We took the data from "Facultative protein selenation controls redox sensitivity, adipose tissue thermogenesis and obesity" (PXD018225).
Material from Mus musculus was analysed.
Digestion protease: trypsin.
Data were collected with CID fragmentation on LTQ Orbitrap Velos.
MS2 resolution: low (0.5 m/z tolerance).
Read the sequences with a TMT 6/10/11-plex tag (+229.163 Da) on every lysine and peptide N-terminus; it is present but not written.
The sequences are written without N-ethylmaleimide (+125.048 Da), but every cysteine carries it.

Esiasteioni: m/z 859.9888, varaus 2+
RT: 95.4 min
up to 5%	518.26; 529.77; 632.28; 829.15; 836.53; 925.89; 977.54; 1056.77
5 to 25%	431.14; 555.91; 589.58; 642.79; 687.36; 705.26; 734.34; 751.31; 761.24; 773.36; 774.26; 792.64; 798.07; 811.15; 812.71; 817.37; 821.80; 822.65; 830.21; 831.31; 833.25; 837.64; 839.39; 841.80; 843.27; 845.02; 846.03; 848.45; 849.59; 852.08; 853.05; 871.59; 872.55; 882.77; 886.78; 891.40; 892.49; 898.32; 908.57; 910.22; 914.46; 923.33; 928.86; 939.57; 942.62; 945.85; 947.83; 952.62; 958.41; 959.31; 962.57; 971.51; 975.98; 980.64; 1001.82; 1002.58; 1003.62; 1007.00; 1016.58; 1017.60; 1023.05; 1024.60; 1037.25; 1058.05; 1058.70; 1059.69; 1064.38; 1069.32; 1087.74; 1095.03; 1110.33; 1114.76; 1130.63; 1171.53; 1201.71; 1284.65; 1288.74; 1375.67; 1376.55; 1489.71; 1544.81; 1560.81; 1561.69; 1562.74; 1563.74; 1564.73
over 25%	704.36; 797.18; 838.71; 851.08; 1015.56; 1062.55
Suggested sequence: NSSADGSPLLLFLR
Confidence: confident, 99%
Chemical formula: C74[13C]4H128N19[15N]O23 | Mass error: +3.8 ppm | Share of listed intensity explained: 34% | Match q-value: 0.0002 | From protein: Nucleolar protein 9 (Nop9, Q8BMC4) | Protein positions: 311-324 | Species: Mus musculus | Measured neutral mass: 1717.963 Da
Annotation:
ion	m/z
y9	1015.56
b5	704.36
precursor-H2O^2+	851.08
y9 M+1	1016.58
b5 M+1	705.26
y10	1130.63
y12	1288.74
y11	1201.71
y13	1375.67
b7	848.45
b10	1171.53
b6	761.24
y7	871.59
b13	1544.81
b11	1284.65
y13 M+1	1376.55
b5-NH3	687.36
b3	518.26